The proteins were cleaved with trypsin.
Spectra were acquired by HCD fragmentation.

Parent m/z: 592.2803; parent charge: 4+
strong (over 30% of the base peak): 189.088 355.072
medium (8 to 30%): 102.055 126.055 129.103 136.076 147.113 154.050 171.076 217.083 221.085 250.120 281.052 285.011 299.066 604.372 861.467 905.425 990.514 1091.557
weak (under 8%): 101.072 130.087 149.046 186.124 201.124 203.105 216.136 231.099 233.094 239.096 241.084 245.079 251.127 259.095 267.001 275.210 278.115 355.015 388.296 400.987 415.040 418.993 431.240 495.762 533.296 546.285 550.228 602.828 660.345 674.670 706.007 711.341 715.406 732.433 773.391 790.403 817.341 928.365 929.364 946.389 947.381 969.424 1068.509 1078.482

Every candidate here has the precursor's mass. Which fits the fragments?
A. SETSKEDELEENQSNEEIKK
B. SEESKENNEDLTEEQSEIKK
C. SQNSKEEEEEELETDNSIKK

It's B: SEESKENNEDLTEEQSEIKK.

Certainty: 99%
Fragment matches:
101.07  Imm-Q
102.06  Imm-E
129.10  y(1)-H2O
130.09  y(1)-NH3
147.11  y(1)
189.09  a(2)
217.08  b(2)
275.21  y(2)
388.30  y(3)
431.24  y(7)²⁺
495.76  y(8)²⁺
546.29  y(9)²⁺
602.83  y(10)²⁺
604.37  y(5)
660.35  y(11)²⁺
715.41  y(6)-NH3
732.43  y(6)
861.47  y(7)
990.51  y(8)
1091.56  y(9)